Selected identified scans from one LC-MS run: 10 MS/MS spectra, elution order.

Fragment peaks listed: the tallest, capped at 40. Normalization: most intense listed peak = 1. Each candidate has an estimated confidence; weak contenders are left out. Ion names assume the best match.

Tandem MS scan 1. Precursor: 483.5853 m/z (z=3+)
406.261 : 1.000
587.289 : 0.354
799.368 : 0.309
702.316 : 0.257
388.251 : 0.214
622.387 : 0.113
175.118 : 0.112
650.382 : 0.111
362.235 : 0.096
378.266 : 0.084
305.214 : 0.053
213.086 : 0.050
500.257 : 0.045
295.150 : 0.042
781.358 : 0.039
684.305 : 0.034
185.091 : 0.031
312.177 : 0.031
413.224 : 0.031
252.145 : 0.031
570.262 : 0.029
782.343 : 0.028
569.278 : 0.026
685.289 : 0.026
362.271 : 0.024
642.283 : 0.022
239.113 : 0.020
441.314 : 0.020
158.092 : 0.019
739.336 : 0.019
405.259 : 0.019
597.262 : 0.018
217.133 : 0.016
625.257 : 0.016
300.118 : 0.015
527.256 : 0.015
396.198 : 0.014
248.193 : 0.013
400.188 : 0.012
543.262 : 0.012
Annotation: y(1) 175.118, y(2) 312.177, y(3) 413.224, y(4) 500.257, y(5) 587.289, y(6) 702.316, y(7) 799.368, y(7)^2+ 400.188, b(1) 406.261, b(3) 650.382, y(1)-NH3 158.092, y(2)-NH3 295.150, y(3)-NH3 396.198, y(5)-H2O 569.278, y(5)-NH3 570.262, y(6)-H2O 684.305, y(6)-NH3 685.289, y(7)-H2O 781.358, y(7)-NH3 782.343, a(1) 378.266, a(3) 622.387, int(PD-CO) 185.091, int(PD) 213.086, int(TH) 239.113, int(PDS) 300.118, int(PDSSTH) 625.257, intact tag 305.214
Leading candidate: [TMTpro]-TPFPDSSTHR
Certainty: 99%
Precursor error: -2.7 ppm
Intensity explained: 85%
Bond coverage: 8 of 9

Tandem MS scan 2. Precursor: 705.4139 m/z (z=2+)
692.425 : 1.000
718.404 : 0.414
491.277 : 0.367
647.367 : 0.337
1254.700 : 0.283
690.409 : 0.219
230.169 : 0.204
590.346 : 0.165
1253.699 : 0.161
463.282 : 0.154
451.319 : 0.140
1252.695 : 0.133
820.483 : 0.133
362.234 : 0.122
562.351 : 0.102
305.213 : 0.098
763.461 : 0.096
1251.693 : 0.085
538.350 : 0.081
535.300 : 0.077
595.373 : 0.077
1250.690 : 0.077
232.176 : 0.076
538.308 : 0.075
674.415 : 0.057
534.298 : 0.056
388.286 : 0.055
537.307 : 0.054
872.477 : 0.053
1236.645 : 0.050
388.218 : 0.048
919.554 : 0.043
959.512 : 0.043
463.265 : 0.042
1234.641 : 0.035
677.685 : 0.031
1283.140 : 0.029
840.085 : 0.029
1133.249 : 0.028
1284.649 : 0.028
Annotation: y(1) 451.319, y(2) 538.350, y(3) 595.373, y(4) 692.425, y(5) 763.461, y(6) 820.483, y(7) 919.554, b(1) 362.234, b(2) 491.277, b(3) 590.346, b(4) 647.367, b(5) 718.404, b(7) 872.477, b(8) 959.512, y(4)-H2O 674.415, a(2) 463.282, a(3) 562.351, a(5) 690.409, intact tag 305.213
Leading candidate: [TMTpro]-GEVGAPGSK[TMTpro]
Certainty: 99%
Precursor error: -2.7 ppm
Intensity explained: 69%
Bond coverage: 8 of 8

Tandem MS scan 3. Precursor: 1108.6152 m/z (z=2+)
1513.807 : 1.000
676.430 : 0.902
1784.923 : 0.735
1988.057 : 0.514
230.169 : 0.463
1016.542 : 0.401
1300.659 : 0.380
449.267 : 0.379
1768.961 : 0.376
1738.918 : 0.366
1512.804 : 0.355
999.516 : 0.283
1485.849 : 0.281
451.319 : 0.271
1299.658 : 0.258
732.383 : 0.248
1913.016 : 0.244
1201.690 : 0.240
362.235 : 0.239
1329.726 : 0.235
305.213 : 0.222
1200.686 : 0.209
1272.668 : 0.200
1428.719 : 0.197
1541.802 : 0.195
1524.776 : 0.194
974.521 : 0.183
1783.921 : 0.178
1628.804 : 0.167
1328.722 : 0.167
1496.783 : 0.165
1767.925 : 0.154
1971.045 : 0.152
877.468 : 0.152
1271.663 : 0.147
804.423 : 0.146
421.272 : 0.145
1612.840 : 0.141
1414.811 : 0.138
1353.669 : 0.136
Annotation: y(1) 451.319, y(4) 676.430, y(10) 1200.686, b(1) 362.235, b(2) 449.267, b(5) 732.383, b(8) 1016.542, b(11) 1299.658, b(8)-NH3 999.516, b(12)-NH3 1353.669, a(2) 421.272, a(11) 1271.663, intact tag 305.213, y(10) isotope 1201.690, a(11) isotope 1272.668, b(11) isotope 1300.659
Leading candidate: [TMTpro]-GSPGEAGRPGEAGLPGAK[TMTpro]
Certainty: 90%
Precursor error: -2.2 ppm
Intensity explained: 40%
Bond coverage: 7 of 17

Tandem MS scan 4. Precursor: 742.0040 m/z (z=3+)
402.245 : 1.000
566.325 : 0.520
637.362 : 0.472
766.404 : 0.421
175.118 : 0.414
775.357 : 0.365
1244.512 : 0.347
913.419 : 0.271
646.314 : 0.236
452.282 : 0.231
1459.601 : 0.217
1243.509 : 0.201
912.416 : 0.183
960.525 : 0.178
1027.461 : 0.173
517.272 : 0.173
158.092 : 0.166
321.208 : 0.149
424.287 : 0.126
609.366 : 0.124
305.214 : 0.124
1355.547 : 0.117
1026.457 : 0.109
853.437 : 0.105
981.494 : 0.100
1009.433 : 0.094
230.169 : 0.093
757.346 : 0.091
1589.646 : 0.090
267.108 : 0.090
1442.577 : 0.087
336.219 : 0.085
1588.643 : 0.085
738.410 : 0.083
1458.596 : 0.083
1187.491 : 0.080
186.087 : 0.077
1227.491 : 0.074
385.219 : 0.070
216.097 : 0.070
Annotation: y(1) 175.118, y(4) 402.245, y(5) 517.272, y(6) 646.314, y(7) 775.357, y(8) 912.416, y(9) 1026.457, y(11) 1243.509, y(13) 1458.596, b(1) 452.282, b(2) 566.325, b(3) 637.362, b(4) 766.404, b(5) 853.437, b(6) 981.494, y(1)-NH3 158.092, y(4)-NH3 385.219, y(7)-H2O 757.346, y(9)-NH3 1009.433, a(1) 424.287, a(3) 609.366, a(4) 738.410, int(NA) 186.087, int(SQ) 216.097, int(HE) 267.108, intact tag 305.214
Leading candidate: [TMTpro]-FNAESQGC[Carbamidomethyl]NHEEDAGVR
Certainty: 99%
Precursor error: -1.5 ppm
Intensity explained: 74%
Bond coverage: 13 of 16

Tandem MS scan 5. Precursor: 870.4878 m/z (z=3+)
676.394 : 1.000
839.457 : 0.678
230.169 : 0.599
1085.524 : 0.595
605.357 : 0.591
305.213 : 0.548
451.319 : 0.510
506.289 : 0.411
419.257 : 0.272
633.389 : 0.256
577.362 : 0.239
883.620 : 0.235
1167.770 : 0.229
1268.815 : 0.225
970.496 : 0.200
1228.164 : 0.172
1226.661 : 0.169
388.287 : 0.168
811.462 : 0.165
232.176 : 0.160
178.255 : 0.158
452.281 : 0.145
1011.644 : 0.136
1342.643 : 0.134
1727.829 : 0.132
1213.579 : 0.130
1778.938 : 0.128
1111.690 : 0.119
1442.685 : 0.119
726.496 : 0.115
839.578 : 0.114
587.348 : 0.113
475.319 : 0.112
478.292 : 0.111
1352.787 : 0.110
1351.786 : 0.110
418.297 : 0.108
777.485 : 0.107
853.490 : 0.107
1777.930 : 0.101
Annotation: y(1) 451.319, y(2) 883.620, y(5) 1167.770, y(6) 1268.815, b(1) 419.257, b(2) 506.289, b(3) 605.357, b(4) 676.394, b(5) 839.457, b(6) 970.496, b(7) 1085.524, b(8) 1213.579, b(10) 1442.685, b(3)-H2O 587.348, a(2) 478.292, a(3) 577.362, a(5) 811.462, intact tag 305.213
Leading candidate: [TMTpro]-NSVAYMDQQTGNLK[TMTpro]K[TMTpro]
Certainty: 99%
Precursor error: -1.9 ppm
Intensity explained: 65%
Bond coverage: 12 of 14

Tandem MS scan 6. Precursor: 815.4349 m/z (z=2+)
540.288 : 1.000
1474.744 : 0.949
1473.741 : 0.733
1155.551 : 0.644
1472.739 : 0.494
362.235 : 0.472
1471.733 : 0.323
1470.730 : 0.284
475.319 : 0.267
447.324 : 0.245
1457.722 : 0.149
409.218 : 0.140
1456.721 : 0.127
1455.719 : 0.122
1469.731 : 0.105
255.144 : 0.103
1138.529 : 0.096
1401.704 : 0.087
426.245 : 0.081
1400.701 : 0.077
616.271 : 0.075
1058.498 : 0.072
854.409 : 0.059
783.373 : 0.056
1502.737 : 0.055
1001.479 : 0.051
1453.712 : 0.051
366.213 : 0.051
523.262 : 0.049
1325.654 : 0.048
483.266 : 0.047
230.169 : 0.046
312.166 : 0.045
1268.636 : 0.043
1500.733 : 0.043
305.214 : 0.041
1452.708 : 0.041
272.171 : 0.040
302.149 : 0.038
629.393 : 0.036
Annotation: y(2) 272.171, y(4) 426.245, y(5) 483.266, y(6) 540.288, y(9) 783.373, y(10) 854.409, y(11) 1001.479, y(12) 1058.498, y(13) 1155.551, y(14) 1268.636, b(1) 362.235, b(2) 475.319, b(4) 629.393, y(2)-NH3 255.144, y(3)-NH3 312.166, y(4)-NH3 409.218, y(6)-NH3 523.262, y(13)-NH3 1138.529, a(2) 447.324, int(PGF) 302.149, intact tag 305.214
Leading candidate: [TMTpro]-GIPGFAGADGGPGPR
Certainty: 99%
Precursor error: -2.6 ppm
Intensity explained: 48%
Bond coverage: 10 of 14

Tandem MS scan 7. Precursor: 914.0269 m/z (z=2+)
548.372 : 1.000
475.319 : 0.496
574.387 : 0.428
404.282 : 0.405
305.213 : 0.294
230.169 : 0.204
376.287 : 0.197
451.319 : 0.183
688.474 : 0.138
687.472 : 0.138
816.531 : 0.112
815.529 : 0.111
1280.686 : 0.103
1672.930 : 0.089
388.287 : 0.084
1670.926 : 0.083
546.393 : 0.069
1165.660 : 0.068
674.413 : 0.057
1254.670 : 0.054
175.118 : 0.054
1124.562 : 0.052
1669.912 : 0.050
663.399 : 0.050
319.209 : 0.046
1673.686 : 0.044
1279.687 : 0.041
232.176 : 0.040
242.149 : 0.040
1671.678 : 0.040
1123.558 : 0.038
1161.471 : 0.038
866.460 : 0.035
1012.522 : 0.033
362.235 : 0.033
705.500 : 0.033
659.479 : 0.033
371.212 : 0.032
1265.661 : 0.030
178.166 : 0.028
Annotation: y(1) 451.319, y(2) 548.372, y(3) 663.399, y(6) 1012.522, b(1) 404.282, b(2) 475.319, b(3) 574.387, b(4) 687.472, b(5) 815.529, b(9) 1279.687, y(7)-NH3 1123.558, a(1) 376.287, a(3) 546.393, a(4) 659.479, int(IQ) 242.149, intact tag 305.213, b(5) isotope 816.531, y(7)-NH3 isotope 1124.562
Leading candidate: [TMTpro]-VAVIQFSDDPK[TMTpro]
Certainty: 99%
Precursor error: -2.3 ppm
Intensity explained: 73%
Bond coverage: 8 of 10

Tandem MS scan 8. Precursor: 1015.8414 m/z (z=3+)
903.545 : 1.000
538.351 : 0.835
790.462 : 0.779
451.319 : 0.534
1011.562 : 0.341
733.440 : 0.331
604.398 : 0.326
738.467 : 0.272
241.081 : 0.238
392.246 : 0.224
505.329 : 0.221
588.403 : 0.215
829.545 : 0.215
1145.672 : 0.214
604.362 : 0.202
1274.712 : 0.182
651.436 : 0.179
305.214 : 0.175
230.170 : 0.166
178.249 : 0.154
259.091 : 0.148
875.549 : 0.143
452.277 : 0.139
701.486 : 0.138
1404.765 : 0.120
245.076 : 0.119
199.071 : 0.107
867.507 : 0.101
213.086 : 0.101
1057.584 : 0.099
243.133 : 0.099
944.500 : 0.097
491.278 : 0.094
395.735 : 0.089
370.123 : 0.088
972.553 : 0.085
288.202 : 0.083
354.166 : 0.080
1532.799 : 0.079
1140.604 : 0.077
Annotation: y(1) 451.319, y(2) 538.351, y(3) 651.436, y(4) 738.467, y(5) 867.507, y(7) 1011.562, y(8) 1140.604, b(1) 392.246, b(2) 505.329, b(3) 604.398, b(4) 733.440, b(5) 790.462, b(6) 903.545, b(8) 1145.672, b(9) 1274.712, b(11) 1532.799, a(6) 875.549, int(EE-H2O) 241.081, int(IE) 243.133, int(ED) 245.076, int(EE) 259.091, intact tag 305.214
Leading candidate: [TMTpro]-SIVEGIIEEEEEDEEGSESISK[TMTpro]
Certainty: 99%
Precursor error: -1.1 ppm
Intensity explained: 74%
Bond coverage: 16 of 21

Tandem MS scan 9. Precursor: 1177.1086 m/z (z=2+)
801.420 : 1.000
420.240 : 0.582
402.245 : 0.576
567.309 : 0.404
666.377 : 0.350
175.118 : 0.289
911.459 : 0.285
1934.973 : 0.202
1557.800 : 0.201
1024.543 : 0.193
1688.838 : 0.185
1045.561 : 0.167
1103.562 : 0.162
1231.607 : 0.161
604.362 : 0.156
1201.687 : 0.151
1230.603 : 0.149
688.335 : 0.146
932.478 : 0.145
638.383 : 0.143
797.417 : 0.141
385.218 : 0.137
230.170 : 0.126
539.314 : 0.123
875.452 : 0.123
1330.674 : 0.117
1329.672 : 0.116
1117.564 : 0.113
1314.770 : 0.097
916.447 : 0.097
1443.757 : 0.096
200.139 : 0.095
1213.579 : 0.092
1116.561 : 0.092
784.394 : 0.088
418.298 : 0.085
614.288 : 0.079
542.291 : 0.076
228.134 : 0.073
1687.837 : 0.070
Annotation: y(1) 175.118, y(3) 402.245, y(6) 688.335, y(7) 801.420, y(8) 916.447, y(10) 1116.561, y(11) 1230.603, y(12) 1329.672, y(15) 1687.837, b(1) 420.240, b(2) 567.309, b(3) 666.377, b(4) 797.417, b(5) 911.459, b(6) 1024.543, y(3)-NH3 385.218, y(5)-NH3 614.288, y(7)-NH3 784.394, y(11)-NH3 1213.579, a(2) 539.314, a(3) 638.383, int(NL-CO) 200.139, int(NL) 228.134, y(10) isotope 1117.564, y(11) isotope 1231.607, y(12) isotope 1330.674
Leading candidate: [TMTpro]-DFVMNLVNSLDIGNDNIR
Certainty: 99%
Precursor error: -1.8 ppm
Intensity explained: 74%
Bond coverage: 13 of 17

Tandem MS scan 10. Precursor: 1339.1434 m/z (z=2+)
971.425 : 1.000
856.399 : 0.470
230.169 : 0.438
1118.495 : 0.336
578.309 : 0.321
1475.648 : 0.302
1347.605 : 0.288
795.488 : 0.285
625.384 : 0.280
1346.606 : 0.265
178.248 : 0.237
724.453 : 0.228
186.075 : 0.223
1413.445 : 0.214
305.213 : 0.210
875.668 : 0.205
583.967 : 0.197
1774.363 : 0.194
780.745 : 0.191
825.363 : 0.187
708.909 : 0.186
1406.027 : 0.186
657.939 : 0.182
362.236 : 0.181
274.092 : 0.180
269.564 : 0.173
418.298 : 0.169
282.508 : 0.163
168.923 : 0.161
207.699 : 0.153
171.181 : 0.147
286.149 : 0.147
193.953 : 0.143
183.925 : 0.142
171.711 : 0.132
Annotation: y(3) 625.384, y(4) 724.453, y(5) 795.488, b(1) 362.236, b(3) 578.309, b(5) 856.399, b(6) 971.425, b(7) 1118.495, b(9) 1346.606, b(10) 1475.648, intact tag 305.213, b(9) isotope 1347.605
Leading candidate: [TMTpro]-GSEYDDFLDEFMEAVSSK[TMTpro]
Certainty: 99%
Precursor error: -1.5 ppm
Intensity explained: 49%
Bond coverage: 10 of 17

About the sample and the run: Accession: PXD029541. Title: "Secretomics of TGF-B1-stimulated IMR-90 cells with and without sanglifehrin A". Origin (species): Homo sapiens. The study asks whether the natural product sanglifehrin A, which targets the collagen chaperone cyclophilin B, reduces collagen secretion by activated myofibroblasts. The secreted proteins of TGF-beta1-stimulated IMR-90 lung fibroblasts, with and without sanglifehrin A, were profiled by TMT-labelled quantitative proteomics. Each run holds a fraction of one multiplexed pool. The sample: strain: IMR-90; material: lung fibroblast culture supernatant (secretome); method: TMT multiplexed, Orbitrap Fusion Lumos; extract: tryptic peptides. For digestion, trypsin was used.